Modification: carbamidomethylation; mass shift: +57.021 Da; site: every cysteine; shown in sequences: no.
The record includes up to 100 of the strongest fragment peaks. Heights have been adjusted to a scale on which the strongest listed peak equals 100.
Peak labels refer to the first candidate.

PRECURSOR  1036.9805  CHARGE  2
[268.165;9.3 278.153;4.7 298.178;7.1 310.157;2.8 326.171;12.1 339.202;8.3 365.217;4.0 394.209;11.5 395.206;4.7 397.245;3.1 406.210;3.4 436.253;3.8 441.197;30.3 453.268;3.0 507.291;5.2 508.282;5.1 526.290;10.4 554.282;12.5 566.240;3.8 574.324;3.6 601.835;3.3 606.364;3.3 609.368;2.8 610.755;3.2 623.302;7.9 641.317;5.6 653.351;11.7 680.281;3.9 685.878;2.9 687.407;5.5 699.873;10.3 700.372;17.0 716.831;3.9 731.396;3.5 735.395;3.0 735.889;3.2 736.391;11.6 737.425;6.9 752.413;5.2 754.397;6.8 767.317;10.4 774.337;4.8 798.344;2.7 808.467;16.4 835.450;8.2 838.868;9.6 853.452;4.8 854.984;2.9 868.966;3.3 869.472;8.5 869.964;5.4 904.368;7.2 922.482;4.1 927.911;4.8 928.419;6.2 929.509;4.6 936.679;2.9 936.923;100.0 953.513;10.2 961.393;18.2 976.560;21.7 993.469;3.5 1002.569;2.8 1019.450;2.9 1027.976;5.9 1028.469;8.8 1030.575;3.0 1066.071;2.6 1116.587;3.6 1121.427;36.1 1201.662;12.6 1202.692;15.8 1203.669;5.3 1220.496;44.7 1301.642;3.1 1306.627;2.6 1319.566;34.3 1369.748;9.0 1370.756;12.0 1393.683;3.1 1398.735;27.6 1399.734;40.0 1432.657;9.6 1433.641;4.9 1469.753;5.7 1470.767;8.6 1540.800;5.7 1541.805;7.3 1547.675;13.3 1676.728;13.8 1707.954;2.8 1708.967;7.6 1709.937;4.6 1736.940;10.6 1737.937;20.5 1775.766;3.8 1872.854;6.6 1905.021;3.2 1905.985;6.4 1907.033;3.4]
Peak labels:
- y2+, 278.153
- y4+, 406.210
- y5+, 566.240
- y6+, 680.281
- y7+, 767.317
- y8+, 904.368
- y9+, 961.393
- y10+, 1121.427
- y11+, 1220.496
- y11++, 610.755
- y12+, 1319.566
- y13+, 1432.657
- y13++, 716.831
- y14+, 1547.675
- y14++, 774.337
- y15+, 1676.728
- y15++, 838.868
- y16+, 1775.766
- y17+, 1872.854
- y17++, 936.923
- y18++, 993.469
- b3+, 298.178
- b4+, 397.245
- b5+, 526.290
- b6+, 641.317
- b7+, 754.397
- b8+, 853.452
- b12+, 1306.627
- b13+, 1393.683
- y17-H2O++, 927.911
- y17-NH3++, 928.419
- b5-H2O+, 508.282
- b6-H2O+, 623.302
- b7-H2O+, 736.391
- b8-H2O+, 835.450
- parent-H2O++, 1027.976
- parent-NH3++, 1028.469
- internal PVE, 326.171
- internal PVED, 441.197
- internal PVEDI, 554.282
- internal PVEDIV, 653.351
Possible identities:
* SLPVEDIVVCGHSNCGAMK: 0.99
Calculated monoisotopic mass: 2071.9489 Da; Share of listed intensity explained: 54%; Bonds covered: 16 of 18; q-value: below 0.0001; Protein: carbonic anhydrase (cynT, Q1D328); Position in protein: 92-110; Order taken from the database: G16-A17, M18-K19

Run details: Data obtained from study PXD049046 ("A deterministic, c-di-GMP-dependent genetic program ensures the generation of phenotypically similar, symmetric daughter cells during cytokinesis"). Species sampled: Myxococcus xanthus. Conditions of this sample: material: cells; treatment: biotin 100 µM and cephalexin 35 µg/ml; time: 4 h; medium: 1% CTT liquid medium; extract: streptavidin enrichment of biotinylated proteins, on-bead tryptic digest. Protease: trypsin. Instrument: Orbitrap Exploris 480 (fragmentation by HCD).